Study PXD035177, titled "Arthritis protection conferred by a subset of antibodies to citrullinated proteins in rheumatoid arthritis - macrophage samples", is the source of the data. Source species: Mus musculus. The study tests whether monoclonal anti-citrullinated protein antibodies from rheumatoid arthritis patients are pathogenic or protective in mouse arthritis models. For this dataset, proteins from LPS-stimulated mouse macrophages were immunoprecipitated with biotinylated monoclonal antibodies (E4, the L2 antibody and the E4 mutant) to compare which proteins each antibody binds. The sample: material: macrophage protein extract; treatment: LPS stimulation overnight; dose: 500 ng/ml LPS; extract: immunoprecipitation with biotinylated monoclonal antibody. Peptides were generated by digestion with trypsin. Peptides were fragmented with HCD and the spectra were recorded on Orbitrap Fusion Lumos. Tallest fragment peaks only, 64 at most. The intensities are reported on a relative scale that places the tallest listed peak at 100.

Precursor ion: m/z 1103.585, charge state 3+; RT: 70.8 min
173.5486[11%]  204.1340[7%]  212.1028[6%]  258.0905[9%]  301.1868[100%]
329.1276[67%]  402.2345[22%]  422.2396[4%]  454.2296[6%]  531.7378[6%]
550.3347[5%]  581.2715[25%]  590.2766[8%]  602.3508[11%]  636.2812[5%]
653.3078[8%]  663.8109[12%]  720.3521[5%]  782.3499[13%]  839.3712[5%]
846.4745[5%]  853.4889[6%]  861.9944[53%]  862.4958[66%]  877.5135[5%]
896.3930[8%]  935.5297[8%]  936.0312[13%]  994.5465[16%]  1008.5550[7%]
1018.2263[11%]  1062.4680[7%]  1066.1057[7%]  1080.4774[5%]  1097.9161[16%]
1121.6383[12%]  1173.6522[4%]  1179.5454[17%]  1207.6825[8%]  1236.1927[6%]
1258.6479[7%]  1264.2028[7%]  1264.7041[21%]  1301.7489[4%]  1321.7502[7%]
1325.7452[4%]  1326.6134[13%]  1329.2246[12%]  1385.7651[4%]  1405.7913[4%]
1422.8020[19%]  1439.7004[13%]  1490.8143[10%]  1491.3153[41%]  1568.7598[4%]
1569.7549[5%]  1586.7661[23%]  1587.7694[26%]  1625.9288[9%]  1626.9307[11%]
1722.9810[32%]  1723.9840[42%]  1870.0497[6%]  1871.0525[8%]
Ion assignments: nothing assigned
Top hit: unidentified
Neutral mass: 3307.733 Da